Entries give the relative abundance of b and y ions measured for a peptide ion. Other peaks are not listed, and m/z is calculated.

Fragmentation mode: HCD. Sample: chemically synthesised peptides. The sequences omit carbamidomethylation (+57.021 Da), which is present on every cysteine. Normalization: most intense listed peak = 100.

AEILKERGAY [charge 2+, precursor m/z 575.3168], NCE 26
"182.081","8" y1;
"201.087","58" b2;
"253.118","1" y2;
"310.140","1" y3;
"314.171","64" b3;
"362.193","6" y6^2;
"418.735","24" y7^2;
"420.751","7" b7^2;
"427.255","11" b4;
"449.261","4" b8^2;
"466.241","9" y4;
"475.277","100" y8^2;
"484.780","26" b9^2;
"539.798","24" y9^2;
"555.350","1" b5;
"595.283","43" y5;
"684.393","3" b6;
"723.378","62" y6;
"836.462","54" y7;
"840.494","2" b7;
"897.515","1" b8;
"949.547","19" y8;
"968.552","2" b9;
"1078.589","1" y9

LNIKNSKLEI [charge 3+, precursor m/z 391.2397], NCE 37
"132.102","83" y1;
"228.134","100" b2;
"416.250","28" y7^2;
"502.324","25" y4;
"589.356","13" y5;
"703.398","18" y6;
"831.493","32" y7

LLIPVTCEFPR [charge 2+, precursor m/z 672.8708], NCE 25
"175.119","1" y1;
"227.175","73" b2;
"272.172","2" y2;
"340.259","13" b3;
"405.184","1" y6^2;
"419.240","1" y3;
"437.312","1" b4;
"454.718","1" y7^2;
"503.245","100" y8^2;
"536.381","1" b5;
"548.283","1" y4;
"559.787","28" y9^2;
"637.428","1" b6;
"708.313","2" y5;
"809.361","8" y6;
"908.429","3" y7;
"926.502","1" b8;
"1005.482","74" y8;
"1073.570","1" b9;
"1118.566","4" y9;
"1231.650","1" y10

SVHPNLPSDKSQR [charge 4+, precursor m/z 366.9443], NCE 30
"175.119","22" y1;
"187.108","2" b2;
"259.656","12" y4^2;
"268.135","8" b5^2;
"273.144","20" y7^3;
"303.178","7" y2;
"317.169","8" y5^2;
"324.167","69" b3;
"360.685","50" y6^2;
"390.210","54" y3;
"409.212","100" y7^2;
"421.219","5" b4;
"426.890","3" y11^3;
"465.754","2" y8^2;
"518.305","50" y4;
"535.262","78" b5;
"571.302","7" y10^2;
"633.331","34" y5;
"648.346","5" b6;
"720.363","78" y6;
"817.416","16" y7;
"930.500","2" y8

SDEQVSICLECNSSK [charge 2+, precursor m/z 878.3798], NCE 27
"147.113","2" y1;
"203.066","5" b2;
"321.177","3" y3;
"332.109","11" b3;
"435.220","3" y4;
"460.167","31" b4;
"559.236","25" b5;
"595.250","11" y5;
"724.293","16" y6;
"837.377","12" y7;
"997.408","58" y8;
"1110.492","22" y9;
"1197.524","100" y10;
"1296.592","24" y11